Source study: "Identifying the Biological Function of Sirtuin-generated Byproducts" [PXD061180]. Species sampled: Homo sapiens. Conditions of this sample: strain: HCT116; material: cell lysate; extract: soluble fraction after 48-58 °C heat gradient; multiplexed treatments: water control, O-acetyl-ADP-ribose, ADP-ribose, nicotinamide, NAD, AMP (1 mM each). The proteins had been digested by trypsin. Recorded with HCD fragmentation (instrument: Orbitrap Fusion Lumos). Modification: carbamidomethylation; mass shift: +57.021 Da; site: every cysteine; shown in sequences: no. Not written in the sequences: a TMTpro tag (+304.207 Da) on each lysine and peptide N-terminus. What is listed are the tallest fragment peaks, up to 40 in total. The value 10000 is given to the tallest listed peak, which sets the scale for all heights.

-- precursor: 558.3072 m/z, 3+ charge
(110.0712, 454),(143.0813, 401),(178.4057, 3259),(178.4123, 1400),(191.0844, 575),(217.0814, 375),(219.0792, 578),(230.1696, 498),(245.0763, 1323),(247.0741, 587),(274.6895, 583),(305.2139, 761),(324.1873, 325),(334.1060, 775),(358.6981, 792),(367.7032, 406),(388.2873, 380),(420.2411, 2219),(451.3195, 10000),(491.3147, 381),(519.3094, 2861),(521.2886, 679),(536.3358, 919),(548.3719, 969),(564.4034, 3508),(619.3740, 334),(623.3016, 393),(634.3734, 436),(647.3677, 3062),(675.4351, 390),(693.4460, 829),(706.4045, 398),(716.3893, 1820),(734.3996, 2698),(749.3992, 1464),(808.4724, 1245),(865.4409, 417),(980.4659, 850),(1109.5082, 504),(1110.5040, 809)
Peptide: DVQSMDELK [very strong, 99%]
Elemental formula: C59[13C]14H123N13[15N]4O24S | Mass error: -0.1 ppm | Explained intensity: 72% | Bond coverage: 8 of 8 | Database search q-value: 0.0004 | Source protein: Transcription elongation factor SPT6 (SUPT6H, Q7KZ85) | Protein positions: 453-461 | Protein's organism: Homo sapiens
Identified fragments: 191.0844 is int. SM-CO | 217.0814 is int. DE-CO | 219.0792 is int. SM | 245.0763 is int. DE | 247.0741 is int. MD | 305.2139 is tag ion | 334.1060 is int. SMD | 420.2411 is b1 | 451.3195 is y1 | 491.3147 is a2 | 519.3094 is b2 | 564.4034 is y2 | 619.3740 is a3 | 647.3677 is b3 | 675.4351 is y3-H2O | 693.4460 is y3 | 706.4045 is a4 | 716.3893 is b4-H2O | 734.3996 is b4 | 808.4724 is y4 | 865.4409 is b5 | 980.4659 is b6 | 1109.5082 is b7